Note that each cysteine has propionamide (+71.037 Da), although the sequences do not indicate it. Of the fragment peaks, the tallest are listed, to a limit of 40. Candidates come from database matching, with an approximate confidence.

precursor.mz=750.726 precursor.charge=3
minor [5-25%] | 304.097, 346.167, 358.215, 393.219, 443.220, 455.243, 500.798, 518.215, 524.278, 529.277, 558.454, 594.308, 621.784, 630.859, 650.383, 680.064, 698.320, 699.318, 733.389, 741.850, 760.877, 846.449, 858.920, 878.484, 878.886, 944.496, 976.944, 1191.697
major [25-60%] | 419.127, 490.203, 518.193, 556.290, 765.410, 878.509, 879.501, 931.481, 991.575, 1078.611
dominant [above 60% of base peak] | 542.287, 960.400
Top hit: ELEAVCQ(+0.98)DVLSLLDNYLIK
Estimated probability: 0.90
Other candidates: ELEAVCQDVLSLLDNYLIK isolated at M+1, 0.05
Deamidation and a 13C precursor both add about 1 Da.
Theoretical neutral mass: 2249.1501 Da
Share of listed intensity explained: 47%
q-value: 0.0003
Neutral mass: 2249.156 Da
Peak identities (top candidate): 304.097: CQ(+0.98) internal; 443.220: b4; 518.193: VCQ(+0.98)D internal; 524.278: b5-H2O; 542.287: b5; 650.383: y5; 698.320: b6-H2O; 765.410: y6; 878.509: y7; 931.481: y16-NH3^2; 960.400: b8; 991.575: y8; 1078.611: y9; 1191.697: y10

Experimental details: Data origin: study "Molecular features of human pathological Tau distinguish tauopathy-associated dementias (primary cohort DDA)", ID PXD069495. Species of origin: Homo sapiens. Sample details: material: cerebral cortex; clinical group: Alzheimer disease; extract: sarkosyl-insoluble fraction. Enzymatic digestion was performed using trypsin. The peptides were measured on timsTOF Pro.